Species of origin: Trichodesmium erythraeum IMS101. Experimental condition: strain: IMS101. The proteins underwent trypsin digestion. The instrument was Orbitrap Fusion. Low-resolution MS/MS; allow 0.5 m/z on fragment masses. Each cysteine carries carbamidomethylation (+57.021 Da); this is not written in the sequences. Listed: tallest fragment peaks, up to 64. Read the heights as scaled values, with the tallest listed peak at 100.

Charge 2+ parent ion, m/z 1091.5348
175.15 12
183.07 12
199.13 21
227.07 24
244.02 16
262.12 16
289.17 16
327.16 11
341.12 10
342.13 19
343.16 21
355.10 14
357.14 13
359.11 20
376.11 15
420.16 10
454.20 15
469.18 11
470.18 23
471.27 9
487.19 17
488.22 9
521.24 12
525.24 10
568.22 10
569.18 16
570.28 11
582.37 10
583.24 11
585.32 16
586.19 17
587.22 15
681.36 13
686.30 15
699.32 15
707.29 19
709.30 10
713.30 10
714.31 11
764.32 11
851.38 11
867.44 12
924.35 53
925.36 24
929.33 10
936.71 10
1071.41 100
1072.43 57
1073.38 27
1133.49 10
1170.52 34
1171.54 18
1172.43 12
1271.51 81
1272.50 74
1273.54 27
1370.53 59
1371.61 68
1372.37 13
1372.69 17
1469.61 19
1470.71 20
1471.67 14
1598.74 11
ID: LIDQDQVVTVFGCWTSASR [0.99]
Mods: only the fixed ones
Elemental formula: C95H148N26O31S
Protein: Extracellular ligand-binding receptor (Tery_0130, Q11A49)
Organism: Trichodesmium erythraeum
Precursor neutral mass: 2181.055 Da
Order not fixed by the main ion series: S16-A17
Fragment assignments:
175.15,y1
262.12,y2
420.16,y4
521.24,y5
707.29,y6
867.44,y7
924.35,y8
1071.41,y9
1170.52,y10
1271.51,y11
1370.53,y12
1469.61,y13
227.07,b2
342.13,b3
470.18,b4
585.32,b5
713.30,b6
244.02,y2-18
568.22,b5-17
199.13,a2
471.27,b4 isotope
925.36,y8 isotope
1072.43,y9 isotope
1171.54,y10 isotope
1272.50,y11 isotope
1470.71,y13 isotope